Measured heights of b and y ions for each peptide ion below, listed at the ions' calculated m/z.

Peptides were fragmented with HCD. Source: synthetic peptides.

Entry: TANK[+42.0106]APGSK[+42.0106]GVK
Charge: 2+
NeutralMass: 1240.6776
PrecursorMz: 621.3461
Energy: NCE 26
mz_values: [147.113, 173.092, 287.135, 457.241, 478.282, 528.278, 535.304, 617.362, 714.414, 785.452, 955.557, 1069.600]
intensity_values: [50, 40, 20, 160, 20, 170, 140, 30, 999, 400, 100, 50]
annotation: ["y1", "b2", "b3", "b4", "y9 2+", "b5", "y10 2+", "y6", "y7", "y8", "y9", "y10"]

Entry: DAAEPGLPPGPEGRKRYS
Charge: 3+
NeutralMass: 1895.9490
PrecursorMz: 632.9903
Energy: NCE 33
mz_values: [187.071, 258.108, 387.151, 525.278, 541.225, 573.804, 622.331, 678.873, 707.383, 755.910, 820.431, 855.950]
intensity_values: [230, 220, 50, 10, 30, 50, 490, 30, 70, 999, 50, 30]
annotation: ["b2", "b3", "b4", "y9 2+", "b6", "y10 2+", "y11 2+", "y12 2+", "y13 2+", "y14 2+", "y15 2+", "y16 2+"]

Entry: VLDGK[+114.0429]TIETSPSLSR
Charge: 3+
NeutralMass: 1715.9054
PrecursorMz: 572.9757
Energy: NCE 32
mz_values: [175.119, 213.160, 262.151, 280.164, 323.680, 328.187, 375.235, 385.208, 462.267, 559.320, 627.346, 628.330, 646.352, 666.859, 695.370, 728.394, 747.400, 752.884, 809.426, 876.442, 970.520, 989.526, 1071.568, 1090.574]
intensity_values: [50, 200, 50, 310, 30, 40, 60, 20, 210, 999, 40, 20, 350, 20, 20, 50, 509, 30, 20, 500, 30, 210, 10, 300]
annotation: ["y1", "b2", "y2", "y5 2+", "y6 2+", "b3", "y3", "b4", "y4", "y5", "b5", "b11 2+", "y6", "y11 2+", "y12 2+", "b6", "y7", "y13 2+", "y14 2+", "y8", "b8", "y9", "b9", "y10"]

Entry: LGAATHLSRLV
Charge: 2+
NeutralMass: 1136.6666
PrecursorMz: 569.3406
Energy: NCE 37
mz_values: [118.086, 171.113, 231.170, 242.150, 313.187, 362.727, 387.271, 413.251, 448.769, 454.259, 474.303, 484.288, 512.799, 551.294, 587.388, 664.378, 724.446, 825.494, 896.531, 967.568, 1024.590]
intensity_values: [160, 529, 100, 539, 100, 579, 70, 370, 240, 300, 519, 260, 639, 150, 919, 80, 999, 609, 300, 180, 260]
annotation: ["y1", "b2", "y2", "b3", "b4", "y6 2+", "y3", "y7 2+", "y8 2+", "b9 2+", "y4", "y9 2+", "y10 2+", "b6", "y5", "b7", "y6", "y7", "y8", "y9", "y10"]

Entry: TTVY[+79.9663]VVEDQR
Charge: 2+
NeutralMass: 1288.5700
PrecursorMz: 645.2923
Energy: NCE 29
mz_values: [175.119, 203.103, 302.171, 303.178, 418.204, 544.245, 545.201, 547.247, 594.768, 644.269, 646.315, 743.338, 745.384, 987.407, 988.414, 1087.482, 1188.530]
intensity_values: [30, 200, 30, 490, 170, 619, 220, 390, 90, 90, 470, 30, 490, 10, 999, 430, 20]
annotation: ["y1", "b2", "b3", "y2", "y3", "y8 2+", "b4", "y4", "y9 2+", "b5", "y5", "b6", "y6", "b8", "y7", "y8", "y9"]

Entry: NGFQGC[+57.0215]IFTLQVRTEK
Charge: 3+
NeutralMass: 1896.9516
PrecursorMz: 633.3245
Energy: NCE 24
mz_values: [147.113, 172.072, 319.140, 447.199, 487.785, 533.304, 561.319, 617.861, 697.877, 726.387, 760.431, 790.417, 811.909, 863.951, 873.515, 892.462, 974.563, 1121.631]
intensity_values: [61, 163, 336, 31, 31, 31, 92, 112, 122, 999, 51, 846, 10, 224, 31, 122, 31, 31]
annotation: ["y1", "b2", "b3", "b4", "y8 2+", "y4", "y9 2+", "y10 2+", "y11 2+", "y12 2+", "y6", "y13 2+", "b14 2+", "y14 2+", "y7", "y15 2+", "y8", "y9"]

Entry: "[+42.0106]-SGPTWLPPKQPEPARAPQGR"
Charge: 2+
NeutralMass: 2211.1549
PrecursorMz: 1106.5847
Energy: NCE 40
mz_values: [175.119, 284.124, 385.172, 457.252, 528.289, 571.251, 716.394, 764.921, 821.463, 852.480, 1078.575, 1528.834]
intensity_values: [739, 250, 999, 230, 290, 90, 140, 789, 130, 170, 150, 170]
annotation: ["y1", "b3", "b4", "y4", "y5", "b5", "y13 2+", "y14 2+", "y15 2+", "y8", "y10", "y14"]